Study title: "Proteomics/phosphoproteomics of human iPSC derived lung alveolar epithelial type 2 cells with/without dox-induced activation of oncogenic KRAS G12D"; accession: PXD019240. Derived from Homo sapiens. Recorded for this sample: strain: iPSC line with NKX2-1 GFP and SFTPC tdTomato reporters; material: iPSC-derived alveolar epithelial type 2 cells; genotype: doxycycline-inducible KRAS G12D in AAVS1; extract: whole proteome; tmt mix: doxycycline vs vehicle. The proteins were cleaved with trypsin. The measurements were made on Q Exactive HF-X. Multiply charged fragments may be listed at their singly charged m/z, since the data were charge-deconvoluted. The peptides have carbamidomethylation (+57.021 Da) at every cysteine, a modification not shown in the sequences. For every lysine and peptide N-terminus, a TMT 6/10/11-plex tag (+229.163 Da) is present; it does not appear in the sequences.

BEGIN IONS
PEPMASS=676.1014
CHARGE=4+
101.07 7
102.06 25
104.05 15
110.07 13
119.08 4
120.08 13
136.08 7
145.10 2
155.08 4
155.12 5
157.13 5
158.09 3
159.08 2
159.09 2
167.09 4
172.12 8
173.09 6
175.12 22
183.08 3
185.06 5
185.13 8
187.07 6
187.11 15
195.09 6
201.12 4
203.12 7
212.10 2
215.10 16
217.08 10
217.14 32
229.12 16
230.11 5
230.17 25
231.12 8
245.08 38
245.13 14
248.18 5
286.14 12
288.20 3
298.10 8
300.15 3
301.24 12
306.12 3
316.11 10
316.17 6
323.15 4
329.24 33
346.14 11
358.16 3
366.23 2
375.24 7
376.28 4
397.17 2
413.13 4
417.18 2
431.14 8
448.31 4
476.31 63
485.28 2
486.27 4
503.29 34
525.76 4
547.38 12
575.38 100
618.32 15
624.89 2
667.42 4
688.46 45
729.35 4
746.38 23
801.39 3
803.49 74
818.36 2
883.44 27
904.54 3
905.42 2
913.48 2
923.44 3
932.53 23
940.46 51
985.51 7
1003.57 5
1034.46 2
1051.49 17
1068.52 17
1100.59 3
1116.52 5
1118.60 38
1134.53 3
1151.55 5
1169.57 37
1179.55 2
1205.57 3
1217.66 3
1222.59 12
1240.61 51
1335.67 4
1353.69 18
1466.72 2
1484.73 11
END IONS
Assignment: VFVLDEADVMIATQGHQDQSIR (almost certain, 99%)
Modified residues: only the fixed ones; Chemical formula: C114[13C]4H190N31[15N]O38S; Calculated monoisotopic mass: 2700.3744 Da; Precursor mass error: +0.8 ppm; Matched intensity: 93%; Backbone bonds with an ion: 21 of 21; Neutral mass: 2700.376 Da; Stretches of unproven order: none
Fragment annotation:
  101.07 immonium Q
  102.06 immonium E
  104.05 immonium M
  110.07 immonium H
  120.08 immonium F
  145.10 internal AT-CO
  155.08 internal AT-H2O
  157.13 internal IA-CO
  158.09 y1-NH3
  159.08 internal AD-CO
  167.09 internal GH-CO
  173.09 internal AT
  175.12 y1
  185.13 internal IA
  187.07 internal AD
  187.11 internal DV-CO
  195.09 internal GH
  201.12 internal SI
  203.12 internal VM-CO
  212.10 internal TQ-H2O
  215.10 internal DV
  217.08 internal DE-CO
  217.14 internal MI-CO
  229.12 internal LD
  230.11 internal TQ
  230.17 intact tag
  231.12 internal VM
  245.08 internal DE
  245.13 internal MI
  286.14 internal ADV
  288.20 y2
  298.10 internal DEA-H2O
  301.24 a1
  316.11 internal DEA
  316.17 internal MIA
  323.15 internal QGH
  329.24 b1
  346.14 internal DVM
  358.16 internal LDE
  375.24 y3
  417.18 internal ADVM
  431.14 internal DEAD
  448.31 a2
  476.31 b2
  485.28 y4-H2O
  486.27 y4-NH3
  503.29 y4
  525.76 y9-H2O++
  547.38 a3
  575.38 b3
  618.32 y5
  688.46 b4
  729.35 y6-NH3
  746.38 y6
  803.49 b5
  883.44 y7
  904.54 a6
  923.44 y8-NH3
  932.53 b6
  940.46 y8
  1003.57 b7
  1051.49 y9-NH3
  1068.52 y9
  1100.59 b8-H2O
  1118.60 b8
  1151.55 y10-H2O
  1169.57 y10
  1217.66 b9
  1222.59 y11-H2O
  1240.61 y11
  1335.67 y12-H2O
  1353.69 y12
  1466.72 y13-H2O
  1484.73 y13